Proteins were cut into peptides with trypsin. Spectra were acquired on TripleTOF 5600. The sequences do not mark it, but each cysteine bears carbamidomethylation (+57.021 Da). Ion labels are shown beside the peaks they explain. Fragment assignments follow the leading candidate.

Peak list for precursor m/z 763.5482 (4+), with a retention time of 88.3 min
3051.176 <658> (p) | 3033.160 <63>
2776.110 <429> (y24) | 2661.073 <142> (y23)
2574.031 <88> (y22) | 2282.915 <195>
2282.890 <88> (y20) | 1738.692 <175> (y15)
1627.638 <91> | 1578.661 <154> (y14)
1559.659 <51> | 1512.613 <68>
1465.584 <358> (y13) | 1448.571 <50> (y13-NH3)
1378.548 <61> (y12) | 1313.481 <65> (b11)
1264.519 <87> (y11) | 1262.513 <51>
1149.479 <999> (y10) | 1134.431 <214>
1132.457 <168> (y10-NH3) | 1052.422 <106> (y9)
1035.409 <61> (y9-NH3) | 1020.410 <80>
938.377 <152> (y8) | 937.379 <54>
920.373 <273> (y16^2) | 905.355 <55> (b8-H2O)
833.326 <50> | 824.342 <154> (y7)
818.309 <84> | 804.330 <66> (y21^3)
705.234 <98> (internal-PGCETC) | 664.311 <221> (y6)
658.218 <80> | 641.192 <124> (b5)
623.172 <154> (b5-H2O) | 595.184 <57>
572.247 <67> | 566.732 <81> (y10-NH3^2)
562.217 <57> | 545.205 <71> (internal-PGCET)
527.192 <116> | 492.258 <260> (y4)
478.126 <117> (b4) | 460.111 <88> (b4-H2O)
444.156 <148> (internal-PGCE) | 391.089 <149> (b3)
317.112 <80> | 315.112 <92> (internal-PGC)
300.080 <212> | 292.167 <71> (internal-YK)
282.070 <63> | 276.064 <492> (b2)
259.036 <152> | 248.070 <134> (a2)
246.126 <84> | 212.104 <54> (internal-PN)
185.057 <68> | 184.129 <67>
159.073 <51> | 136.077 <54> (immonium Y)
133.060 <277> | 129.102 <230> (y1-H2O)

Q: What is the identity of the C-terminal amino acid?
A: It is lysine (K).

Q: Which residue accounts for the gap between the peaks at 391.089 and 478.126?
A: Gap 87.037: serine (S), residue mass 87.032.

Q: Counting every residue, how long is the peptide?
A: 26 amino acid residues.

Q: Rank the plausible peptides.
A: DCDSYKPGCETCISNDPNNCGDCGKK [0.99]

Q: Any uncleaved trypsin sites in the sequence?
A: Count: 1. Location: after K25.

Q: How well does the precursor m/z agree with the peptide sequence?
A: +2.2 ppm, based on a calculated m/z of 763.5465.

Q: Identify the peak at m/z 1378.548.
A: The signal at m/z 1378.548 corresponds to y12, namely the last 12 residues (NDPNNCGDCGKK), charge 1+.

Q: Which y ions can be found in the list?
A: y4, y6, y7, y8, y9, y10, y11, y12, y13, y14, y15, y16, y20, y21, y22, y23 and y24.